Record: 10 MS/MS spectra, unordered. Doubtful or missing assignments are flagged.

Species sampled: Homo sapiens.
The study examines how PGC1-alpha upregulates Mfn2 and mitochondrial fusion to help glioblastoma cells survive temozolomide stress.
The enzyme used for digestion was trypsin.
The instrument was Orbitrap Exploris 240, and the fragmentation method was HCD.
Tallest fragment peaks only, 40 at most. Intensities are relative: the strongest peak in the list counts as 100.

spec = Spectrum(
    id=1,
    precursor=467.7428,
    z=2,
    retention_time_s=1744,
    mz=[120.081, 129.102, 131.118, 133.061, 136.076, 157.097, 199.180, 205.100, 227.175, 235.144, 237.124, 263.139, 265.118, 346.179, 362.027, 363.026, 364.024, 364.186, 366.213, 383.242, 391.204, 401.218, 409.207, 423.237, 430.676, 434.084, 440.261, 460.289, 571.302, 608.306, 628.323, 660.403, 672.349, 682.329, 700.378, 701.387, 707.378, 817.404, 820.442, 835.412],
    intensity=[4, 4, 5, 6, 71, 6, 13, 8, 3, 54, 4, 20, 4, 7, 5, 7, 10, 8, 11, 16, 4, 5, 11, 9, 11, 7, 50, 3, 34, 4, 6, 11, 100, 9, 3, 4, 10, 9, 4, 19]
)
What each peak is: y3 (383.242), y4 (440.261), y5 (571.302), y6 (672.349), y7 (835.412), b2 (263.139), b3 (364.186), y3-NH3 (366.213), y4-NH3 (423.237), y7-H2O (817.404), y7-H2O++ (409.207), b3-H2O (346.179), a2 (235.144), internal-YT-CO (237.124), internal-YT (265.118), imm. Y (136.076)
First choice: VYTMGPPR(me) (0.85)
Precursor neutral mass: 933.471 Da

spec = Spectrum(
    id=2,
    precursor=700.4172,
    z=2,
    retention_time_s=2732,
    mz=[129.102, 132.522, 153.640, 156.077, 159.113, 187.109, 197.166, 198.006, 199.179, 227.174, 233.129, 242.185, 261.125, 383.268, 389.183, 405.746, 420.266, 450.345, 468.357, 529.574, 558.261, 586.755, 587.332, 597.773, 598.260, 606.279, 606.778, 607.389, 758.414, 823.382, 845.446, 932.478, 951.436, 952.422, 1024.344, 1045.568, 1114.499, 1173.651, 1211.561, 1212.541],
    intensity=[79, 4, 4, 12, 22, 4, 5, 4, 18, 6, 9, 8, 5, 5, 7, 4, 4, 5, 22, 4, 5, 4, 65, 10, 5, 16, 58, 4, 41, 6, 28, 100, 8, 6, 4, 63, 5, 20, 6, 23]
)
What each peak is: y7 (758.414), y8 (845.446), y9 (932.478), y10 (1045.568), y11 (1173.651), y11++ (587.332), b2 (227.174), b4 (468.357), b4-H2O (450.345), a2 (199.179), internal-IK (242.185)
First choice: LIKLSSPATLNSR (0.90)
Precursor neutral mass: 1398.820 Da

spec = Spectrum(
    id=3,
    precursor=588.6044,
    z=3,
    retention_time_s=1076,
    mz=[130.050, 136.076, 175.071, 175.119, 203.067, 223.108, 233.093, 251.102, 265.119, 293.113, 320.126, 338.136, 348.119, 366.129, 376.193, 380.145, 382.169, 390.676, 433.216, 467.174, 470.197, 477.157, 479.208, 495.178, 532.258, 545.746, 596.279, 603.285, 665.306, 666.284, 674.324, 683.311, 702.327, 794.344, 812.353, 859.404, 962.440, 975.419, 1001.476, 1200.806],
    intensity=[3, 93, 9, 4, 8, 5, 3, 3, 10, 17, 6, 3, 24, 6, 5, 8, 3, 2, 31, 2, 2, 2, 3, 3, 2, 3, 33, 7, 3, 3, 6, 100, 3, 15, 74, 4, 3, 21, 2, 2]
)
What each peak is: y1 (175.119), y6 (603.285), y7 (674.324), y9 (859.404), y11 (1001.476), y15++ (702.327), b2 (233.093), b7++ (382.169), b11++ (545.746), y5-NH3++ (265.119), y14-NH3++ (665.306)
First choice: (fo)-FGQGAHHAAGQAGNEAGR (0.35)
Precursor neutral mass: 1762.791 Da

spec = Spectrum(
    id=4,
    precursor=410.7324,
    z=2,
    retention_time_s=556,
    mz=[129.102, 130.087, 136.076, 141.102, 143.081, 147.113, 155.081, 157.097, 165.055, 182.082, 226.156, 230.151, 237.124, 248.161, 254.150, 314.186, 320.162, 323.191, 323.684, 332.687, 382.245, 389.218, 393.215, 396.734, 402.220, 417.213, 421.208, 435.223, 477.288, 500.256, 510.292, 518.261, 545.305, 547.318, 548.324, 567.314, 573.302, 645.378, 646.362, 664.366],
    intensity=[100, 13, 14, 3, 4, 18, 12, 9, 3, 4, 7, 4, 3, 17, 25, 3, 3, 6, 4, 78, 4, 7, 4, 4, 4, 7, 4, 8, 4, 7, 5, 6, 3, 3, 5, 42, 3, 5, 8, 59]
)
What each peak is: y1 (147.113), y2 (248.161), y4 (510.292), y5 (567.314), y6 (664.366), y6++ (332.687), b1 (157.097), b2 (254.150), b5 (573.302), y1-NH3 (130.087), y2-H2O (230.151), y6-H2O (646.362), y6-H2O++ (323.684), b2-NH3 (237.124), b4-NH3 (393.215), a1 (129.102), a2 (226.156), a5 (545.305), p-NH3++ (402.220), internal-PG (155.081), internal-GVY (320.162), internal-PGVY (417.213), internal-GVYT (421.208), internal-PGVYT (518.261), imm. Y (136.076)
First choice: (fo)-KPGVYTK (0.90)
Precursor neutral mass: 819.450 Da

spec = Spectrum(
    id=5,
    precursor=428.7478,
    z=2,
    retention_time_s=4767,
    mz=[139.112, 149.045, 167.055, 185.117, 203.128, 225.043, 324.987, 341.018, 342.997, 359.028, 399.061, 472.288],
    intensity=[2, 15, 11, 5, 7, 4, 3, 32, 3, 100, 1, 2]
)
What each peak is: -
First choice: SPTLSVPR (0.30)
Precursor neutral mass: 855.481 Da

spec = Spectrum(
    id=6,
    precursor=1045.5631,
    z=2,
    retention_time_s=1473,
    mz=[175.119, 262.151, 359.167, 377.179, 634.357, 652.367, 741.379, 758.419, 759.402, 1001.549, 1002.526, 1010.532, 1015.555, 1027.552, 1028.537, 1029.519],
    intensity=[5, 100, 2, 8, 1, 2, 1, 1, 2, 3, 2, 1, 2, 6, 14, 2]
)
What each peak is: -
First choice: not identified
Precursor neutral mass: 2089.112 Da

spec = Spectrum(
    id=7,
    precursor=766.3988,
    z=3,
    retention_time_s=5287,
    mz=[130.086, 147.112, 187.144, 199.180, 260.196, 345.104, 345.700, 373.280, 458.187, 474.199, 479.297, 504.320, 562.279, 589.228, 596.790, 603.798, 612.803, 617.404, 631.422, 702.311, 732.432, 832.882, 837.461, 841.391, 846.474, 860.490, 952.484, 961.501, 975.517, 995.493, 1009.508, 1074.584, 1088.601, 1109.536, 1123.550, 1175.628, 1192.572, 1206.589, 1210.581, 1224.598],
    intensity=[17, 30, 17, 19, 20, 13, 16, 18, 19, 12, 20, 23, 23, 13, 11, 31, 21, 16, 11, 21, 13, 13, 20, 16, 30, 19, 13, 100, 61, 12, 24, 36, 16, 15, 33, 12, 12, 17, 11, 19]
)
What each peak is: -
First choice: unidentified
Precursor neutral mass: 2296.175 Da

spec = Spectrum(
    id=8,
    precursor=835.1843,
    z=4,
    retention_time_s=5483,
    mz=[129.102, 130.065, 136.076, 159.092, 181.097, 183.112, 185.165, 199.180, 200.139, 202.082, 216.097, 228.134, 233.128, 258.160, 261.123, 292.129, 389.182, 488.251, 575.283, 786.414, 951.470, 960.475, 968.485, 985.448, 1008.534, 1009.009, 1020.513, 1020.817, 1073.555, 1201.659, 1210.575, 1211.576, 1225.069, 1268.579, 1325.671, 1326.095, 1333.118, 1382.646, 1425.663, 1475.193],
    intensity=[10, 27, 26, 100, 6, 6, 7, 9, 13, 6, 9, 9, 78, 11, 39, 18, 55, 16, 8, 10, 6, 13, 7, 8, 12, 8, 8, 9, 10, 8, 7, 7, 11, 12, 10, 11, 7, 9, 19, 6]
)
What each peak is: y7 (786.414), y9 (960.475), y10 (1073.555), y11 (1201.659), y18++ (1008.534), a2 (199.180)
First choice: IITHPNFNGNTLDNDIMLIKLSSPATLNS(fo)R (0.20); alternatively IITHPNFNGNTLDNDIMLIKLSSPAT(fo)LNSR (0.15)
The peaks do not settle the modification site.
Precursor neutral mass: 3336.708 Da

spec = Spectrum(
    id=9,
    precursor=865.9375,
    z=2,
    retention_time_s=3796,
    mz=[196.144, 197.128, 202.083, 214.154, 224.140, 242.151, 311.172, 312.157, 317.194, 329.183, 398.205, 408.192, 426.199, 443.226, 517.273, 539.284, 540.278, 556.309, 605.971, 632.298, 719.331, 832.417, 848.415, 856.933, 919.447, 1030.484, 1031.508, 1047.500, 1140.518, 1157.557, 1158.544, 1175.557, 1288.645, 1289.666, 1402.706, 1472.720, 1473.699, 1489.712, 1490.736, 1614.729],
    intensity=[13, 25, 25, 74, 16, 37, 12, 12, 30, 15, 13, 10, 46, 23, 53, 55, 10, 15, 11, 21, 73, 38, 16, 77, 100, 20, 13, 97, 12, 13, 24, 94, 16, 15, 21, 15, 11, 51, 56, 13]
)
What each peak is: y2 (317.194), y4 (517.273), y5 (632.298), y6 (719.331), y7 (832.417), y8 (919.447), y9 (1047.500), y10 (1175.557), y11 (1288.645), y12 (1402.706), y13 (1489.712), b2 (242.151), b3 (329.183), b4 (443.226), b5 (556.309), y7-NH3++ (408.192), y9-NH3 (1030.484), y10-H2O (1157.557), y10-NH3 (1158.544), y13-NH3 (1472.720), b2-H2O (224.140), b3-H2O (311.172), b3-NH3 (312.157), b4-NH3 (426.199), b5-NH3 (539.284), a2 (214.154), p-H2O++ (856.933), internal-SN (202.083)
First choice: QISNLQQSISDAEQR(me) (0.75); alternatively QISNLQQSISDAE(me)QR (0.10)
The peaks do not settle the modification site.
Precursor neutral mass: 1729.860 Da

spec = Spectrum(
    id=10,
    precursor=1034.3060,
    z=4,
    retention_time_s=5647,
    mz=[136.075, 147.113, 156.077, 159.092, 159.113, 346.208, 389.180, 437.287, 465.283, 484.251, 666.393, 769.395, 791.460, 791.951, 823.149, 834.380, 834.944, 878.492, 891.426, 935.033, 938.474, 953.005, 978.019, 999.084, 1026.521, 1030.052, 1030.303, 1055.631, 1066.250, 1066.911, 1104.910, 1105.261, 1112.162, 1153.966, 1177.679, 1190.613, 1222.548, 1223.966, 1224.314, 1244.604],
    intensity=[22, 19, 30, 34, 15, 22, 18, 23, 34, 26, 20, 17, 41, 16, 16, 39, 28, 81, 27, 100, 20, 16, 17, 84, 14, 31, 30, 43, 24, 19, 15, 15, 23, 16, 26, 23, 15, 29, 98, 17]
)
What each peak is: y15++ (791.460), y17++ (878.492), y18++ (935.033), y19++ (999.084), y19+++ (666.393), y20++ (1055.631), y21++ (1112.162), y22++ (1177.679), y23+++ (823.149), y30+++ (1066.250), y34+++ (1223.966), b4 (465.283), b8 (938.474), b15++ (834.380), a4 (437.287), p-NH3++++ (1030.052), p-NH3++++ iso1 (1030.303)
First choice: IITHPNFN(deam)GNTLDNDIMLIKLSSPATLNSRVATVSLPR (0.75); alternatively IITHPN(deam)FNGNTLDNDIMLIKLSSPATLNSRVATVSLPR (0.10)
The peaks do not settle the modification site.
Precursor neutral mass: 4133.195 Da